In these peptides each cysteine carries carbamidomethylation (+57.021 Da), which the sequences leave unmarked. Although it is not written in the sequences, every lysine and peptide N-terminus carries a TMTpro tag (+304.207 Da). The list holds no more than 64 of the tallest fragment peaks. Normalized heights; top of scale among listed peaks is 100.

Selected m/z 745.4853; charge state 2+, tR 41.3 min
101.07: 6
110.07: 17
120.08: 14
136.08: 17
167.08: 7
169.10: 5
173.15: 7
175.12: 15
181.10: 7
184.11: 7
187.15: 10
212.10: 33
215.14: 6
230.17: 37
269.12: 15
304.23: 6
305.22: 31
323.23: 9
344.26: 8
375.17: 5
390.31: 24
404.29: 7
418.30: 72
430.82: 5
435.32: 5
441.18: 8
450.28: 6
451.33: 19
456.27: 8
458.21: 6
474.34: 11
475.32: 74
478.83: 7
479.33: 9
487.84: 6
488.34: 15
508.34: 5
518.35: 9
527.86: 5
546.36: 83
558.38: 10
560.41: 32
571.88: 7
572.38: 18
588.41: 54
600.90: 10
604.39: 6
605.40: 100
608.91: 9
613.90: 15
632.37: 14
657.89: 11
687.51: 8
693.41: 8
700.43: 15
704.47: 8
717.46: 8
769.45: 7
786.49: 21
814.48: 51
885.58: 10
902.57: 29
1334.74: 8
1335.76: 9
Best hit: LGIPTVPGK (very high, 99%)
Precursor error: +2.4 ppm; Intensity explained: 41%; Backbone bonds with an ion: 7 of 8; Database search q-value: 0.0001; Measured neutral mass: 1488.956 Da
Matched peaks: {"305.22": "intact tag", "390.31": "a(1)", "418.30": "b(1)", "451.33": "y(1)", "475.32": "b(2)", "508.34": "y(2)", "560.41": "a(3)", "588.41": "b(3)", "605.40": "y(3)", "704.47": "y(4)", "885.58": "b(6)", "902.57": "y(6)"}

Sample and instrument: Sample from Mus musculus. The protease here was trypsin. The measurements were made on Orbitrap Fusion Lumos.